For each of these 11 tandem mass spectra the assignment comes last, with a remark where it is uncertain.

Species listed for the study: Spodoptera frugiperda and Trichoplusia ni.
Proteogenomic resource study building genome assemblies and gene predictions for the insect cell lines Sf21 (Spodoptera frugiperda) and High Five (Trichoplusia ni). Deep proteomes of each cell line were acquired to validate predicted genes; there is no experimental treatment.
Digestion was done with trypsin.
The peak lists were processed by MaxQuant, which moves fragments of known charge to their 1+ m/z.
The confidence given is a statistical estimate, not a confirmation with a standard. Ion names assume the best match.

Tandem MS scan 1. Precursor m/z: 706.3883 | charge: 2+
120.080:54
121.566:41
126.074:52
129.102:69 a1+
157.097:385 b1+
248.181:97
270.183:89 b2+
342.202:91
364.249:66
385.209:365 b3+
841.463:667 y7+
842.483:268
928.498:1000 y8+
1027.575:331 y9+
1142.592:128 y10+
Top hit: [Carbamyl]-LLDVSPWAAQLR
Confidence: tentative

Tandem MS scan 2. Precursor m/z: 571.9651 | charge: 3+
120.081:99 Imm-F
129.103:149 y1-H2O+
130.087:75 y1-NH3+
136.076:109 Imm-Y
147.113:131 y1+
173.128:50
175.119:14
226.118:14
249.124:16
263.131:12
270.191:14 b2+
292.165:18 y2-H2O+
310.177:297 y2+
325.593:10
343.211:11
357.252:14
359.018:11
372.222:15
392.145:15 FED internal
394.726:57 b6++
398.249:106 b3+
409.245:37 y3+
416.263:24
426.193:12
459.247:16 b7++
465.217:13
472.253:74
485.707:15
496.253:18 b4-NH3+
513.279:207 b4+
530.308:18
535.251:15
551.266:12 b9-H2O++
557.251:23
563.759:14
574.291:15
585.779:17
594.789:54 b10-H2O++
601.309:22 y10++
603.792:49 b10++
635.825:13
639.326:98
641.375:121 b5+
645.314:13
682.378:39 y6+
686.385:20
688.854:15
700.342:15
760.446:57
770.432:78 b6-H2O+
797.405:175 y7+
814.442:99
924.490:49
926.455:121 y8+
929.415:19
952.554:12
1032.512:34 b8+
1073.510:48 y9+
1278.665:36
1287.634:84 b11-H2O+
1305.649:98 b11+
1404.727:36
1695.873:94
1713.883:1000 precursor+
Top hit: RLQN[Deamidated]KFEDSSVVYK
Confidence: firm

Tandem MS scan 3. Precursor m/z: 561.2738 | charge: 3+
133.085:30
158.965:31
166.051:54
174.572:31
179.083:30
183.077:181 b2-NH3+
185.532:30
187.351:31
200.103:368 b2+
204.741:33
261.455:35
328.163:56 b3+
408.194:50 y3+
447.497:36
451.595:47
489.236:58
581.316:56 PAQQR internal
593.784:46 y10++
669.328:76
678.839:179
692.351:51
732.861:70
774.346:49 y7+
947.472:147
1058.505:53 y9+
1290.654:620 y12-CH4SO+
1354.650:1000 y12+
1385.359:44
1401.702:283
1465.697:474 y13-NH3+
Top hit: AQQPAQQRPGPN[Deamidated]NM[Oxidation]K
Confidence: fair
Runners-up: AQQPAQQRP[Oxidation]GPN[Deamidated]NMK (speculative); AQQPAQQRPGPNN[Deamidated]M[Oxidation]K (speculative)
The doubt is over which residue is modified.

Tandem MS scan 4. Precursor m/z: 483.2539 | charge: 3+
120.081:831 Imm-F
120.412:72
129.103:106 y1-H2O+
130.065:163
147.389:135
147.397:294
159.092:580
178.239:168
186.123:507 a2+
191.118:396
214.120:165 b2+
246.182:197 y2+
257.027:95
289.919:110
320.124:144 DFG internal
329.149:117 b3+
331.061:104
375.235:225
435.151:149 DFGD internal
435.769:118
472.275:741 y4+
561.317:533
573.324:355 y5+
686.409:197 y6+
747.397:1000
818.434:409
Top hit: NVDFGDILTPEVK selected as M+1
Confidence: firm

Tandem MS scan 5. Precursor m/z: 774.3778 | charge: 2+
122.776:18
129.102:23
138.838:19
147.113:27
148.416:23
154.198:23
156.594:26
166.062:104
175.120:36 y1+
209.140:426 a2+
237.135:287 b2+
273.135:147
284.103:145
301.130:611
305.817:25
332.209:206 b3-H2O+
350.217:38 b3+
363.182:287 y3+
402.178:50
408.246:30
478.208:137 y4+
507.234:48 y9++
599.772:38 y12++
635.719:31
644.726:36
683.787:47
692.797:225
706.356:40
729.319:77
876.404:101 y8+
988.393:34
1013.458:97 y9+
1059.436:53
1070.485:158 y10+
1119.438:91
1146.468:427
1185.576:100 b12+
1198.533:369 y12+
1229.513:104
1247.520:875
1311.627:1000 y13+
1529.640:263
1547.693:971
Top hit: HVLGAGHGNQVN[Deamidated]GMR
Confidence: firm

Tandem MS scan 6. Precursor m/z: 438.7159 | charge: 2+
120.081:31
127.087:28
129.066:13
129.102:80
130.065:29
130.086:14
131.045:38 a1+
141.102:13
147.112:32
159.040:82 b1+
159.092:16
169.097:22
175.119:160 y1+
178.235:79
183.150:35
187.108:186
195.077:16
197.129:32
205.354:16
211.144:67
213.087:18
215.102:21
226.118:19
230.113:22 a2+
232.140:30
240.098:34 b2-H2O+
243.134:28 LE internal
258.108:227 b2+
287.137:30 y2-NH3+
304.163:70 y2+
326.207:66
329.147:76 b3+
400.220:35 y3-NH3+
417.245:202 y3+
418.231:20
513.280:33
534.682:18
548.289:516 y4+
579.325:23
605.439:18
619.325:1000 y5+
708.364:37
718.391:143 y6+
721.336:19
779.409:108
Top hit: [Carbamyl]-DVAMLER
Confidence: good

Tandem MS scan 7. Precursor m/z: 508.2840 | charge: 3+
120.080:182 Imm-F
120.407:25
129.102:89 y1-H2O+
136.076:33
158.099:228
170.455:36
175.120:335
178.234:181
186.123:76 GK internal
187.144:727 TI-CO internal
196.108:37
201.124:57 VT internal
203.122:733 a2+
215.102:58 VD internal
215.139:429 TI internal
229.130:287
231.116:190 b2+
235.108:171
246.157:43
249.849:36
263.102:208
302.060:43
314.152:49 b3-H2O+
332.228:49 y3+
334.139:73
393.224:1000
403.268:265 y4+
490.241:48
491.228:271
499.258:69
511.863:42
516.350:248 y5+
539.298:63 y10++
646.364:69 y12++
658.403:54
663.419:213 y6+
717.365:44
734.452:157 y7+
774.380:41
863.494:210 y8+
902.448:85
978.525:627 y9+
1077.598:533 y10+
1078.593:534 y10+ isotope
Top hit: MVTIVDEAFLAGKK selected as M+1
Confidence: firm

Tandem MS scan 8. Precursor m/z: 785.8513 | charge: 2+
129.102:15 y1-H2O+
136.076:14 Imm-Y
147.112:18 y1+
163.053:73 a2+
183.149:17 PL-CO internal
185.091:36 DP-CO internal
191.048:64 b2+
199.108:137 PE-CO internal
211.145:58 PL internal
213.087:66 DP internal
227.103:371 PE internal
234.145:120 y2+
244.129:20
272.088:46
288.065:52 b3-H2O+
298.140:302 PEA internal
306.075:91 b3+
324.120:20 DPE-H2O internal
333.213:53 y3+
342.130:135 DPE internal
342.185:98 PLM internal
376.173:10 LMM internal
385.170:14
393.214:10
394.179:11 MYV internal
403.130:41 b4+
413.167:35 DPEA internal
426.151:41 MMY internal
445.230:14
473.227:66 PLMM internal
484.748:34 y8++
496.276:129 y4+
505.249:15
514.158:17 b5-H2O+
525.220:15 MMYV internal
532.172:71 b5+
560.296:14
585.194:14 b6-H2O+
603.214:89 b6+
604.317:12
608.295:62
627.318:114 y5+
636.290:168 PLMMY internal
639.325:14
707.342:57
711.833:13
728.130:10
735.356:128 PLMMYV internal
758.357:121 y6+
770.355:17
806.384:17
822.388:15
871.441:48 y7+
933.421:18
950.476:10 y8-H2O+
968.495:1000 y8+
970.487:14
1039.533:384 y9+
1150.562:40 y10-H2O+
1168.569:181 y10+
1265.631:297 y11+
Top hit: SCDPEAPLMMYVSK
Confidence: firm

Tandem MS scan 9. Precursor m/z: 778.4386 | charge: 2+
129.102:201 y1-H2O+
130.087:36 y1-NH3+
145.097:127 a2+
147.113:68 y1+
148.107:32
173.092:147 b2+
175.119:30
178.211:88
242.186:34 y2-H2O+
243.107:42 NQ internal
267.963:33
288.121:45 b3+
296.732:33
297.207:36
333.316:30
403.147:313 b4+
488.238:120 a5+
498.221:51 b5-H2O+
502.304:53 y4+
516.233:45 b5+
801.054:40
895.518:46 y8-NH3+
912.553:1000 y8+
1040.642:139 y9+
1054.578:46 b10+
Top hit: TADDLKPLTVNQIK
Confidence: firm

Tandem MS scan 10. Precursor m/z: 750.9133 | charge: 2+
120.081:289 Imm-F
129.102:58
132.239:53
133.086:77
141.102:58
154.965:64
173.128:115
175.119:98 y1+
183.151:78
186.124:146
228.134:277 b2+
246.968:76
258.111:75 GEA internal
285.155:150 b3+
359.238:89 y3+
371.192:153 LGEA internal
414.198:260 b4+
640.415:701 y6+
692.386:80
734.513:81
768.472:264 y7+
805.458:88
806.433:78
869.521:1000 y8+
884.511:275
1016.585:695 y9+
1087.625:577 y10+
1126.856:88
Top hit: [Carbamyl]-ALGEAFTQPAILAR
Confidence: good

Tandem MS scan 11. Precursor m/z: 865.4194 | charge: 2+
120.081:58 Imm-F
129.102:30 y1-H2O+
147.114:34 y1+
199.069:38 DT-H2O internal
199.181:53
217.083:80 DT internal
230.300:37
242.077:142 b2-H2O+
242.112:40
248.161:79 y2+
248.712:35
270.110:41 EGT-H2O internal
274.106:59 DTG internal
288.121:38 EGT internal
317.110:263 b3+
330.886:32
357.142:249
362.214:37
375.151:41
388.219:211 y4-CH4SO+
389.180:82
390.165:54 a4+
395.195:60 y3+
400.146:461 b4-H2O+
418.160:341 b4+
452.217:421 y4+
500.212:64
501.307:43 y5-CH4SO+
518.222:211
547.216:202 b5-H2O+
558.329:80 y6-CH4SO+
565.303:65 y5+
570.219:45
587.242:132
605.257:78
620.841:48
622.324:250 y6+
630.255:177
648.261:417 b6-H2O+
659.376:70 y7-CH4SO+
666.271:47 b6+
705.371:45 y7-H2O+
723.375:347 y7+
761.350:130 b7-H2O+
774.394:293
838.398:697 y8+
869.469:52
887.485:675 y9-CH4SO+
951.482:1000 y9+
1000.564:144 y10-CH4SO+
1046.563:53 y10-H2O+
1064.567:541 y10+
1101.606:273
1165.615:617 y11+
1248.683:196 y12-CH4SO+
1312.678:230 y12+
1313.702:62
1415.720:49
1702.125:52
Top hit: [Carbamyl]-SEGTFTIIDTGIGM[Oxidation]TK
Confidence: good